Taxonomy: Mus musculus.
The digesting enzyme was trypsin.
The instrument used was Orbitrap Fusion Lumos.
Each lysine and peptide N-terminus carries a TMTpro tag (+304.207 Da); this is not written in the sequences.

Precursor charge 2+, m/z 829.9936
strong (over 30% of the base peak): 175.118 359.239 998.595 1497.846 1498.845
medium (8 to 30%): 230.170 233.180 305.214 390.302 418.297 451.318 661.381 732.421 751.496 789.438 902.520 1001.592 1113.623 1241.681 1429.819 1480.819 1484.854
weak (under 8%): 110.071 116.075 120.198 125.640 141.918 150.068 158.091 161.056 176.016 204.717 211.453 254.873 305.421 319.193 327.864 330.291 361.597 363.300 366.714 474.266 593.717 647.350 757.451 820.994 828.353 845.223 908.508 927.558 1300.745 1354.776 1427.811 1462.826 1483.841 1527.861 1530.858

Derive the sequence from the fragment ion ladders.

Precursor neutral mass is 1657.973 Da (m/z 829.9936, charge state 2+).

Take water plus a proton (19.018) as the start and read the y series from the C-terminus:
y1 175.118: +156.100 = R
y3 359.239: +184.121 = a gap that fits A + L/I (order open)
y4 474.266: +115.027 = D
y? 757.451: +283.185 = a stretch that the mass alone does not identify
y? 927.558: +170.107 = a gap that fits A + V, or G + L/I (order open)
y? 998.595: +71.037 = A
y? 1113.623: +115.028 = D
y? 1241.681: +128.058 = Q
Spacing between the final y ion and MH+: 417.30 = L/I with the terminal +304.21

Take a proton (1.007) as the start and read the b series from the N-terminus:
b1 418.297: +417.290 = L/I with the terminal +304.21
b3 661.381: +243.084 = a gap that fits D + Q, or E + N, or G + W (order open)
b4 732.421: +71.040 = A
b5 789.438: +57.017 = G
b6 902.520: +113.082 = L/I
b7 1001.592: +99.072 = V
b? 1300.745: +299.153 = a gap that fits L/I + W (order open)
b? 1484.854: +184.109 = a gap that fits A + L/I (order open)
How far from the last b ion to MH+ minus water? 156.12 = R

Between the cleavages of b 1001.592 and y 474.266, by the precursor mass: 184.13 = a gap that fits A + L/I (order open)

These singly charged ions give only part of the sequence: LQDAGLV<gap 184.13>D<gap 184.109>R. L = Leu or Ile.

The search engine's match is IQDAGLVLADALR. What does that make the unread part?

LA accounts for the 184.13 gap (calc. 184.121).
AL accounts for the 184.109 gap (calc. 184.121).
Calculated mass 1657.969 Da; observed 1657.973 Da.

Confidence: 99%
Peak assignments:
| m/z | ion |
|---|---|
| 175.118 | y1 |
| 359.239 | y3 |
| 474.266 | y4 |
| 757.451 | y7 |
| 927.558 | y9 |
| 998.595 | y10 |
| 1113.623 | y11 |
| 1241.681 | y12 |
| 418.297 | b1 |
| 661.381 | b3 |
| 732.421 | b4 |
| 789.438 | b5 |
| 902.520 | b6 |
| 1001.592 | b7 |
| 1300.745 | b10 |
| 1484.854 | b12 |
| 158.091 | y1-NH3 |
| 390.302 | a1 |
| 305.214 | intact tag |